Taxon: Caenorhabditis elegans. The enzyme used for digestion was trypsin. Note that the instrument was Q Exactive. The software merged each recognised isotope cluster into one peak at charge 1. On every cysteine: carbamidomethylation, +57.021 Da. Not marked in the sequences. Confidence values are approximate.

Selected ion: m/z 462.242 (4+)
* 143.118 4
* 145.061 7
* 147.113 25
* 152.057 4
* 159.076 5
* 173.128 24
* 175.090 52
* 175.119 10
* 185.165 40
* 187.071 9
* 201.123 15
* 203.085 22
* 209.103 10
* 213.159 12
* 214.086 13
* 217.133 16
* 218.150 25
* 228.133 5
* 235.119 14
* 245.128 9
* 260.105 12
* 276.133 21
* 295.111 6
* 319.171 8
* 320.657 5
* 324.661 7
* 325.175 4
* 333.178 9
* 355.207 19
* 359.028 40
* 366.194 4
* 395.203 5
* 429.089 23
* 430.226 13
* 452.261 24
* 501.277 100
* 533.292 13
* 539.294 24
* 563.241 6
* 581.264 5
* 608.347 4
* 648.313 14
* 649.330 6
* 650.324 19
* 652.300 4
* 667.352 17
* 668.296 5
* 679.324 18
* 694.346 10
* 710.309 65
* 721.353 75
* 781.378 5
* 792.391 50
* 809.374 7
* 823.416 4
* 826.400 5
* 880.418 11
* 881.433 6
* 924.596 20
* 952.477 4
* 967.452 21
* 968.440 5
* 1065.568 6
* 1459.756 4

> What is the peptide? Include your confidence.
ISGESGHLIADVQSPHAK (0.99)

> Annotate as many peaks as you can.
147.113 y1; 173.128 a2; 201.123 b2; 218.150 y2; 325.175 y6-H2O(2+); 355.207 y3; 395.203 int(SGHL); 452.261 y4; 533.292 y10(2+); 539.294 y5; 649.330 y6-H2O; 650.324 y6-NH3; 667.352 y6; 668.296 b7; 781.378 b8; 823.416 y16(2+); 881.433 y8; 952.477 y9; 1065.568 y10; 1459.756 y14

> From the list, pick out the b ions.
b2, b7 and b8.

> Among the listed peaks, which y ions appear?
y1, y2, y3, y4, y5, y6, y8, y9, y10, y14 and y16.